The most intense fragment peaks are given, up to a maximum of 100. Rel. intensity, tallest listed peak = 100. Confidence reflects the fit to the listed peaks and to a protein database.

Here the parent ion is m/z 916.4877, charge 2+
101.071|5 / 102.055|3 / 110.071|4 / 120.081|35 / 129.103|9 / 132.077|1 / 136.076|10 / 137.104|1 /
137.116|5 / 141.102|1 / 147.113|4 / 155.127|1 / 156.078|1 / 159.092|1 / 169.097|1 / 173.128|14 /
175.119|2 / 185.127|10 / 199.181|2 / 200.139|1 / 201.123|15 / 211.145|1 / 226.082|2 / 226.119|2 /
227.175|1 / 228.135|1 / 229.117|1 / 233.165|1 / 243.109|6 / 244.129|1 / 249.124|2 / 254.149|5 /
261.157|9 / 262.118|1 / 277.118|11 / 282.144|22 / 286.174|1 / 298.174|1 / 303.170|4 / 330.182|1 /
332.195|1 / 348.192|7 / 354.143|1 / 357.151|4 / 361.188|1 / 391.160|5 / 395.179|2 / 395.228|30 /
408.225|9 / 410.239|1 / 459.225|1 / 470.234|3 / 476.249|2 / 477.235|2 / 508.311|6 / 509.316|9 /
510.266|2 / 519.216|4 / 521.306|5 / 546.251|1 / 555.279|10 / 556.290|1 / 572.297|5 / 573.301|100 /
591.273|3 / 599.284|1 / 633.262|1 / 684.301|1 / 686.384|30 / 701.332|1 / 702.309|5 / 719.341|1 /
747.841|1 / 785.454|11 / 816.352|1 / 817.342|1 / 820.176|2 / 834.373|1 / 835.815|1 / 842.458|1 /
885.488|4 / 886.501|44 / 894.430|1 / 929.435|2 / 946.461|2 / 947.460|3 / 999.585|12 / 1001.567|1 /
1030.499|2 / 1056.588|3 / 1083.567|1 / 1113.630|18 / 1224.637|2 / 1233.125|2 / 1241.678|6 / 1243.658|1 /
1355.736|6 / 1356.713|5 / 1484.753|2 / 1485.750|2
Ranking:
1. SLFENQNITVIPSGFR(+10) (0.90)
Mods: a heavy SILAC label on R16; Chemical formula: C76[13C]6H128N18[15N]4O25; Precursor mass error: +5.7 ppm; Backbone bonds with an ion: 13 of 15; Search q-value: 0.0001; Precursor neutral mass: 1830.961 Da; Stretches of unproven order: S1-L2, S13-G14
Fragment assignments: 101.071 -> Imm-Q | 102.055 -> Imm-E | 120.081 -> Imm-F | 173.128 -> a2 | 185.127 -> y1 | 200.139 -> internal NI-CO | 201.123 -> b2 | 211.145 -> internal IP | 228.135 -> internal NI | 243.109 -> internal NQ | 249.124 -> internal FE-CO | 277.118 -> internal FE | 298.174 -> internal IPS | 330.182 -> b3-H2O | 332.195 -> y2 | 348.192 -> b3 | 357.151 -> internal NQN | 391.160 -> internal FEN | 459.225 -> b4-H2O | 470.234 -> internal NQNI | 476.249 -> y4 | 477.235 -> b4 | 519.216 -> internal FENQ | 573.301 -> y5 | 591.273 -> b5 | 686.384 -> y6 | 702.309 -> b6-NH3 | 719.341 -> b6 | 785.454 -> y7 | 816.352 -> b7-NH3 | 886.501 -> y8 | 929.435 -> b8-NH3 | 946.461 -> b8 | 999.585 -> y9 | 1113.630 -> y10 | 1241.678 -> y11 | 1355.736 -> y12 | 1356.713 -> b12

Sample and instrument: The sample material stems from Homo sapiens. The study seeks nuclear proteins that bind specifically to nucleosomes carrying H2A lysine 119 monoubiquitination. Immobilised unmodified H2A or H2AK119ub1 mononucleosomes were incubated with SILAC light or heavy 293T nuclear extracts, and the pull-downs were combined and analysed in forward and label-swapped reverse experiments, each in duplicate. Sample conditions: strain: HEK293T; material: nuclear extract pull-down; extract: mononucleosome pull-down, in-gel digest; bait: H2AK119ub1 mononucleosome and unmodified H2A mononucleosome mixed. Enzymatic digestion was performed using trypsin. Acquisition: HCD on Q Exactive.